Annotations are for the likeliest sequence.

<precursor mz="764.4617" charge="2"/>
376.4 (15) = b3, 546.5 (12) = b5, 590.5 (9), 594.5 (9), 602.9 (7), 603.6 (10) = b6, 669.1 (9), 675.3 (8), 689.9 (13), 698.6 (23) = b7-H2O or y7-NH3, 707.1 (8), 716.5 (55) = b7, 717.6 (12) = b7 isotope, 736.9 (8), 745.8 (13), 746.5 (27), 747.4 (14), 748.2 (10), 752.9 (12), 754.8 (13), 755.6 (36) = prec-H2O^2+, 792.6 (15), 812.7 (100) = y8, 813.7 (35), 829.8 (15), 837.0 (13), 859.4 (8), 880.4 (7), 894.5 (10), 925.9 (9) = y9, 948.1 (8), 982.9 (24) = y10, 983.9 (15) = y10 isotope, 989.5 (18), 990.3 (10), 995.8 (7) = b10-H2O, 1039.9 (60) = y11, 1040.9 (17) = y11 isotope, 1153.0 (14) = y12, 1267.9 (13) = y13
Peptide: IFDIGGIPSLVVLGK
Match confidence: 99%
Next best: nothing close
Modified residues: none; Calculated mass: 1526.9072 Da; Bonds covered: 6 of 14; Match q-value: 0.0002; Order taken from the database: I1-F2, P8-K15

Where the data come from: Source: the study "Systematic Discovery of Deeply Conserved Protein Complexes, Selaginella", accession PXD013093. Origin (species): Selaginella moellendorffii. Recorded for this sample: run type: fraction series; material: green tissue; extract: native protein extract, size exclusion chromatography; fraction: SEC fraction 03. The digesting enzyme was trypsin. The instrument was Orbitrap Fusion Lumos. Expect fragment mass errors of up to 0.5 m/z.